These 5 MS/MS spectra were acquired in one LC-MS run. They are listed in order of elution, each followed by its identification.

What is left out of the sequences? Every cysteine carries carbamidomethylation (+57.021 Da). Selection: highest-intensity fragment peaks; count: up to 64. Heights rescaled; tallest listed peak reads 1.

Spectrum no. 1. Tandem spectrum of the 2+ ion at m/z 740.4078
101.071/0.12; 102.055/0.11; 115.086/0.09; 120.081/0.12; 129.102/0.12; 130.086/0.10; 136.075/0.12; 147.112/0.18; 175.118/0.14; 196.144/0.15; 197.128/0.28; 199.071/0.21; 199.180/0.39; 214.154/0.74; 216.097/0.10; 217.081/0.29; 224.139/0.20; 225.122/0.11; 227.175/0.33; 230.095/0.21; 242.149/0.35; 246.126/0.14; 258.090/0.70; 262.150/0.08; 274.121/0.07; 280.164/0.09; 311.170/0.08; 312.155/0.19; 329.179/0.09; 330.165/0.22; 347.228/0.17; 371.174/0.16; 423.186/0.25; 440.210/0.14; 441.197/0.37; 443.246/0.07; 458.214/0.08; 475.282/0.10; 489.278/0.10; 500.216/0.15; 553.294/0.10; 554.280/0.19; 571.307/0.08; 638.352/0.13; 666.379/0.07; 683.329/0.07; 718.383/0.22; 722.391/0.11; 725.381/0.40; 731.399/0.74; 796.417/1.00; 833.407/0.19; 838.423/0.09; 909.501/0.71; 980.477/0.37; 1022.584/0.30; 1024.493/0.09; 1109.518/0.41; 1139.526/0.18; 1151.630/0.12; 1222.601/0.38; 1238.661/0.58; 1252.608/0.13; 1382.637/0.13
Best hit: QLSELIASYQSLK - very strong
Protein match: magnesium chelatase (AXG93_2210s1010, A0A176VWT1)
Protein's organism: Marchantia polymorpha
Order not shown by the fragments: Q1-L2, S11-L12
Marked peaks:
101.071/0.12 <a1>; 102.055/0.11 <imm. E>; 115.086/0.09 <?>; 120.081/0.12 <?>; 129.102/0.12 <y1-H2O>; 130.086/0.10 <y1-NH3>; 136.075/0.12 <imm. Y>; 147.112/0.18 <y1>; 175.118/0.14 <?>; 196.144/0.15 <?>; 197.128/0.28 <?>; 199.071/0.21 <int(SE-H2O)>; 199.180/0.39 <int(LI-CO)>; 214.154/0.74 <a2>; 216.097/0.10 <int(QS)>; 217.081/0.29 <int(SE)>; 224.139/0.20 <b2-H2O>; 225.122/0.11 <b2-NH3>; 227.175/0.33 <int(LI)>; 230.095/0.21 <?>; 242.149/0.35 <b2>; 246.126/0.14 <?>; 258.090/0.70 <?>; 262.150/0.08 <?>; 274.121/0.07 <?>; 280.164/0.09 <?>; 311.170/0.08 <b3-H2O>; 312.155/0.19 <b3-NH3>; 329.179/0.09 <b3>; 330.165/0.22 <int(LSE)>; 347.228/0.17 <y3>; 371.174/0.16 <?>; 423.186/0.25 <?>; 440.210/0.14 <b4-H2O>; 441.197/0.37 <b4-NH3>; 443.246/0.07 <int(LSEL)>; 458.214/0.08 <?>; 475.282/0.10 <y4>; 489.278/0.10 <?>; 500.216/0.15 <?>; 553.294/0.10 <b5-H2O>; 554.280/0.19 <b5-NH3>; 571.307/0.08 <b5>; 638.352/0.13 <y5>; 666.379/0.07 <b6-H2O>; 683.329/0.07 <?>; 718.383/0.22 <?>; 722.391/0.11 <?>; 725.381/0.40 <y6>; 731.399/0.74 <p-H2O++>; 796.417/1.00 <y7>; 833.407/0.19 <?>; 838.423/0.09 <?>; 909.501/0.71 <y8>; 980.477/0.37 <?>; 1022.584/0.30 <y9>; 1024.493/0.09 <?>; 1109.518/0.41 <?>; 1139.526/0.18 <?>; 1151.630/0.12 <y10>; 1222.601/0.38 <?>; 1238.661/0.58 <y11>; 1252.608/0.13 <?>; 1382.637/0.13 <?>

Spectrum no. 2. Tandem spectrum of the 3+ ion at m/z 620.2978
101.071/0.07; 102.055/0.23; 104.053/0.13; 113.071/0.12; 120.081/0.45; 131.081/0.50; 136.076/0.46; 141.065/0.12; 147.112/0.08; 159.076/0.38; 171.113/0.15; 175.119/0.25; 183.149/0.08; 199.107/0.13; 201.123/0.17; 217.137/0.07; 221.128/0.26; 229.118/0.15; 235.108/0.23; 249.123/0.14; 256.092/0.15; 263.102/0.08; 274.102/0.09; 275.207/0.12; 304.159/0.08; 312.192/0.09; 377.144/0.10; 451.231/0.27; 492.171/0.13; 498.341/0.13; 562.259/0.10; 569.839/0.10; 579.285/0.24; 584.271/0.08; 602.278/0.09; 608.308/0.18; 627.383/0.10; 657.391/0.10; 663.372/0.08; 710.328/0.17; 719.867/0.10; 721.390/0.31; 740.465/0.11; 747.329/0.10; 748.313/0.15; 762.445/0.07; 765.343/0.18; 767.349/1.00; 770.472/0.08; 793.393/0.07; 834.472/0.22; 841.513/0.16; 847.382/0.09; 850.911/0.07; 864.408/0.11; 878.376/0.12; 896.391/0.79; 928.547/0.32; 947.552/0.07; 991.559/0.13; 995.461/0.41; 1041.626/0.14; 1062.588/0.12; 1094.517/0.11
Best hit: ASDFNDFDIILAM[Oxidation]DKK - strong
Order not shown by the fragments: A1-S2, N5-F7, A12-D14
Marked peaks:
101.071/0.07 <?>; 102.055/0.23 <?>; 104.053/0.13 <imm. M>; 113.071/0.12 <?>; 120.081/0.45 <imm. F>; 131.081/0.50 <a2>; 136.076/0.46 <?>; 141.065/0.12 <b2-H2O>; 147.112/0.08 <y1>; 159.076/0.38 <b2>; 171.113/0.15 <?>; 175.119/0.25 <?>; 183.149/0.08 <?>; 199.107/0.13 <?>; 201.123/0.17 <?>; 217.137/0.07 <?>; 221.128/0.26 <?>; 229.118/0.15 <?>; 235.108/0.23 <?>; 249.123/0.14 <?>; 256.092/0.15 <b3-H2O>; 263.102/0.08 <?>; 274.102/0.09 <b3>; 275.207/0.12 <y2>; 304.159/0.08 <?>; 312.192/0.09 <?>; 377.144/0.10 <int(DFN)>; 451.231/0.27 <?>; 492.171/0.13 <int(DFND)>; 498.341/0.13 <?>; 562.259/0.10 <?>; 569.839/0.10 <?>; 579.285/0.24 <?>; 584.271/0.08 <?>; 602.278/0.09 <?>; 608.308/0.18 <y5>; 627.383/0.10 <?>; 657.391/0.10 <y6-CH4SO>; 663.372/0.08 <?>; 710.328/0.17 <?>; 719.867/0.10 <y12++>; 721.390/0.31 <y6>; 740.465/0.11 <?>; 747.329/0.10 <?>; 748.313/0.15 <?>; 762.445/0.07 <?>; 765.343/0.18 <?>; 767.349/1.00 <?>; 770.472/0.08 <y7-CH4SO>; 793.393/0.07 <y13++>; 834.472/0.22 <y7>; 841.513/0.16 <?>; 847.382/0.09 <?>; 850.911/0.07 <y14++>; 864.408/0.11 <?>; 878.376/0.12 <?>; 896.391/0.79 <?>; 928.547/0.32 <?>; 947.552/0.07 <y8>; 991.559/0.13 <?>; 995.461/0.41 <?>; 1041.626/0.14 <?>; 1062.588/0.12 <y9>; 1094.517/0.11 <?>
Apparently also in the isolation window: SAENSLYVVEGMQFER (3+, m/z 620.29): 175.119: y1; 304.159: y2; 451.231: y3; 579.285: y4; 602.278: b6; 710.328: y5; 765.343: b7; 767.349: y6; 864.408: b8; 896.391: y7; 995.461: y8

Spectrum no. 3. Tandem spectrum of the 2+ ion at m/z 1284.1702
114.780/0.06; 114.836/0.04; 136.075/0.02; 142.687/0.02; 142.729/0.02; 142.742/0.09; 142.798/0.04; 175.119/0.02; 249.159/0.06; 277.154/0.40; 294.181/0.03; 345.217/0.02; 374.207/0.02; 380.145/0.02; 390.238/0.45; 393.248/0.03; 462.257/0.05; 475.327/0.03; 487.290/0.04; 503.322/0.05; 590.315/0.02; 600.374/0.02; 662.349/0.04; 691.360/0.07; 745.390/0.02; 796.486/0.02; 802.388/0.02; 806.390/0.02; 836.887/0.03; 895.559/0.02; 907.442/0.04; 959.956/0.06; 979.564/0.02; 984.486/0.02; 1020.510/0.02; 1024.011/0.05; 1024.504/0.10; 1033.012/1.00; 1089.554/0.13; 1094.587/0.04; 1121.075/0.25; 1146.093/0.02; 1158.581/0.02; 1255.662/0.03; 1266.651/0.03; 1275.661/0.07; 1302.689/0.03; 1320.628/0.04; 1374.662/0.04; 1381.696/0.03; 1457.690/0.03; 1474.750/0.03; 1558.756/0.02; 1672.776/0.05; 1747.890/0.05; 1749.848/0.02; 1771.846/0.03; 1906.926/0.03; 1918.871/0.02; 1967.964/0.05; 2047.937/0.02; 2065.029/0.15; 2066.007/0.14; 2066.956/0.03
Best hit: LYILPPVVNTHGNEITDTQSLDK - very strong
Order not shown by the fragments: L1-Y2, P6-V7, N9-T10, G12-E14, S20-K23
Marked peaks:
114.780/0.06 <?>; 114.836/0.04 <?>; 136.075/0.02 <imm. Y>; 142.687/0.02 <?>; 142.729/0.02 <?>; 142.742/0.09 <?>; 142.798/0.04 <?>; 175.119/0.02 <?>; 249.159/0.06 <a2>; 277.154/0.40 <b2>; 294.181/0.03 <int(PPV)>; 345.217/0.02 <?>; 374.207/0.02 <?>; 380.145/0.02 <?>; 390.238/0.45 <b3>; 393.248/0.03 <int(PPVV)>; 462.257/0.05 <y4>; 475.327/0.03 <a4>; 487.290/0.04 <int(YILP)>; 503.322/0.05 <b4>; 590.315/0.02 <y5>; 600.374/0.02 <b5>; 662.349/0.04 <?>; 691.360/0.07 <y6>; 745.390/0.02 <?>; 796.486/0.02 <b7>; 802.388/0.02 <?>; 806.390/0.02 <y7>; 836.887/0.03 <y15++>; 895.559/0.02 <b8>; 907.442/0.04 <y8>; 959.956/0.06 <?>; 979.564/0.02 <?>; 984.486/0.02 <y18++>; 1020.510/0.02 <y9>; 1024.011/0.05 <y19-H2O++>; 1024.504/0.10 <y19-NH3++>; 1033.012/1.00 <y19++>; 1089.554/0.13 <y20++>; 1094.587/0.04 <?>; 1121.075/0.25 <?>; 1146.093/0.02 <y21++>; 1158.581/0.02 <?>; 1255.662/0.03 <?>; 1266.651/0.03 <?>; 1275.661/0.07 <p-NH3++>; 1302.689/0.03 <?>; 1320.628/0.04 <y12>; 1374.662/0.04 <?>; 1381.696/0.03 <?>; 1457.690/0.03 <y13>; 1474.750/0.03 <?>; 1558.756/0.02 <?>; 1672.776/0.05 <y15>; 1747.890/0.05 <?>; 1749.848/0.02 <?>; 1771.846/0.03 <y16>; 1906.926/0.03 <?>; 1918.871/0.02 <?>; 1967.964/0.05 <y18>; 2047.937/0.02 <?>; 2065.029/0.15 <y19>; 2066.007/0.14 <?>; 2066.956/0.03 <?>

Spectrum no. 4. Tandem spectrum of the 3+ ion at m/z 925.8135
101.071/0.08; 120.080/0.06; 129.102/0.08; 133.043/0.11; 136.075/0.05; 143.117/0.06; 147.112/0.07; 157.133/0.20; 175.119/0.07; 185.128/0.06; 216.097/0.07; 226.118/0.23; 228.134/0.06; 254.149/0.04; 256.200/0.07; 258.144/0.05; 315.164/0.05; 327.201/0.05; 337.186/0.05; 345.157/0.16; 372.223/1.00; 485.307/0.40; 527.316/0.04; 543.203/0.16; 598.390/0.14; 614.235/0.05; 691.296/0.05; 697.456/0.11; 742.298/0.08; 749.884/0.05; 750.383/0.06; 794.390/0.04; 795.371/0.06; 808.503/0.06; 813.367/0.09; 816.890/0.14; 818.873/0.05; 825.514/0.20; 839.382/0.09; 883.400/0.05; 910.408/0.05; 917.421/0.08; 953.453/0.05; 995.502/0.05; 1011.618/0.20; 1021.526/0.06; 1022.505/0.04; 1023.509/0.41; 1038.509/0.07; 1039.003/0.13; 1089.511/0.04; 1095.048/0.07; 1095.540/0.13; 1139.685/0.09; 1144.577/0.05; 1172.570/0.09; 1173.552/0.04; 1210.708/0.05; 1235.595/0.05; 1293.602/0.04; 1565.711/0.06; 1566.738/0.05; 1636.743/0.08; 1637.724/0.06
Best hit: AICIMSHPIPDTNDAQSVQVILPQK - very strong
Protein match: Guanosine nucleotide diphosphate dissociation inhibitor (AXG93_4620s1770, A0A176VYM0)
Protein's organism: Marchantia polymorpha
Order not shown by the fragments: A1-I2, I4-H7, P8-I9, P10-D11, T12-D14, S17-V18, P23-Q24
Marked peaks:
101.071/0.08 <imm. Q>; 120.080/0.06 <?>; 129.102/0.08 <y1-H2O>; 133.043/0.11 <imm. C(cam)>; 136.075/0.05 <?>; 143.117/0.06 <?>; 147.112/0.07 <y1>; 157.133/0.20 <a2>; 175.119/0.07 <?>; 185.128/0.06 <b2>; 216.097/0.07 <int(TN)>; 226.118/0.23 <int(PQ)>; 228.134/0.06 <int(VQ)>; 254.149/0.04 <?>; 256.200/0.07 <?>; 258.144/0.05 <y2-NH3>; 315.164/0.05 <int(QSV)>; 327.201/0.05 <int(VQV)>; 337.186/0.05 <?>; 345.157/0.16 <b3>; 372.223/1.00 <y3>; 485.307/0.40 <y4>; 527.316/0.04 <?>; 543.203/0.16 <int(PDTND)>; 598.390/0.14 <y5>; 614.235/0.05 <int(PDTNDA)>; 691.296/0.05 <?>; 697.456/0.11 <y6>; 742.298/0.08 <?>; 749.884/0.05 <?>; 750.383/0.06 <?>; 794.390/0.04 <?>; 795.371/0.06 <b7-H2O>; 808.503/0.06 <?>; 813.367/0.09 <b7>; 816.890/0.14 <?>; 818.873/0.05 <b15++>; 825.514/0.20 <y7>; 839.382/0.09 <?>; 883.400/0.05 <?>; 910.408/0.05 <?>; 917.421/0.08 <b17-H2O++>; 953.453/0.05 <?>; 995.502/0.05 <?>; 1011.618/0.20 <y9>; 1021.526/0.06 <?>; 1022.505/0.04 <?>; 1023.509/0.41 <b9>; 1038.509/0.07 <?>; 1039.003/0.13 <?>; 1089.511/0.04 <b20++>; 1095.048/0.07 <?>; 1095.540/0.13 <?>; 1139.685/0.09 <y10>; 1144.577/0.05 <?>; 1172.570/0.09 <?>; 1173.552/0.04 <?>; 1210.708/0.05 <y11>; 1235.595/0.05 <b11>; 1293.602/0.04 <?>; 1565.711/0.06 <b14>; 1566.738/0.05 <?>; 1636.743/0.08 <b15>; 1637.724/0.06 <?>

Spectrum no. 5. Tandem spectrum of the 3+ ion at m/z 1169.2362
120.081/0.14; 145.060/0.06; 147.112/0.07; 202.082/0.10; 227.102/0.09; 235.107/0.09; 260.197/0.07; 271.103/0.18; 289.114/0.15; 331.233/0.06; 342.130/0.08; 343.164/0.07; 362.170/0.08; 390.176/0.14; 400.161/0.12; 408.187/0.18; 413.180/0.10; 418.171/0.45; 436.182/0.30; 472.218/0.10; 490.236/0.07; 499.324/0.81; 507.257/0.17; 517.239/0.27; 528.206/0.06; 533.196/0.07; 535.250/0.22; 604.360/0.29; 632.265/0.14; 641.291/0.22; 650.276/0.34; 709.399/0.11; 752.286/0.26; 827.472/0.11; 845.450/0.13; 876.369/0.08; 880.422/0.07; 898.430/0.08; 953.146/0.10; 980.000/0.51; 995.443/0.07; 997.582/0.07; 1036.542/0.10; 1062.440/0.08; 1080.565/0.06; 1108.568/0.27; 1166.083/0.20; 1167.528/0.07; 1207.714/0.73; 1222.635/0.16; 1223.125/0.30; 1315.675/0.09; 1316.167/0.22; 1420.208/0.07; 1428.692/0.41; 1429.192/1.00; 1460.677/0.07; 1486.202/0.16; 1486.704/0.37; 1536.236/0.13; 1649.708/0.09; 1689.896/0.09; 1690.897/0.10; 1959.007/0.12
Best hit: SGGSFVDPEWLDGSLPGDYGFDPLGLGRDPAALK - very strong
Protein match: Chlorophyll a-b binding protein, chloroplastic (AXG93_3457s1140, A0A176VZD6)
Protein's organism: Marchantia polymorpha
Order not shown by the fragments: S1-G2, P8-E9, G13-S14, P16-D18, Y19-D22, P23-L24, G25-L26, G27-D29, P30-A31
Marked peaks:
120.081/0.14 <imm. F>; 145.060/0.06 <b2>; 147.112/0.07 <y1>; 202.082/0.10 <b3>; 227.102/0.09 <int(PE)>; 235.107/0.09 <int(SF)>; 260.197/0.07 <y2>; 271.103/0.18 <b4-H2O>; 289.114/0.15 <b4>; 331.233/0.06 <y3>; 342.130/0.08 <int(DPE)>; 343.164/0.07 <?>; 362.170/0.08 <int(FVD)>; 390.176/0.14 <?>; 400.161/0.12 <?>; 408.187/0.18 <a5>; 413.180/0.10 <int(PEW)>; 418.171/0.45 <b5-H2O>; 436.182/0.30 <b5>; 472.218/0.10 <int(WLDG)>; 490.236/0.07 <?>; 499.324/0.81 <y5>; 507.257/0.17 <a6>; 517.239/0.27 <b6-H2O>; 528.206/0.06 <int(DPEW)>; 533.196/0.07 <?>; 535.250/0.22 <b6>; 604.360/0.29 <y12++>; 632.265/0.14 <b7-H2O>; 641.291/0.22 <int(PEWLD)>; 650.276/0.34 <b7>; 709.399/0.11 <?>; 752.286/0.26 <?>; 827.472/0.11 <y8>; 845.450/0.13 <y16++>; 876.369/0.08 <b9>; 880.422/0.07 <?>; 898.430/0.08 <?>; 953.146/0.10 <?>; 980.000/0.51 <y19++>; 995.443/0.07 <?>; 997.582/0.07 <y10>; 1036.542/0.10 <y20++>; 1062.440/0.08 <?>; 1080.565/0.06 <?>; 1108.568/0.27 <y22++>; 1166.083/0.20 <y23++>; 1167.528/0.07 <?>; 1207.714/0.73 <y12>; 1222.635/0.16 <y24++>; 1223.125/0.30 <?>; 1315.675/0.09 <y25++>; 1316.167/0.22 <y25++ 13C>; 1420.208/0.07 <y27-NH3++>; 1428.692/0.41 <?>; 1429.192/1.00 <?>; 1460.677/0.07 <?>; 1486.202/0.16 <?>; 1486.704/0.37 <?>; 1536.236/0.13 <?>; 1649.708/0.09 <?>; 1689.896/0.09 <y16>; 1690.897/0.10 <y16 13C>; 1959.007/0.12 <y19>

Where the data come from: The sample is from Marchantia polymorpha. Proteins were digested with trypsin. Peptides were fragmented with HCD and the spectra were recorded on Q Exactive Plus.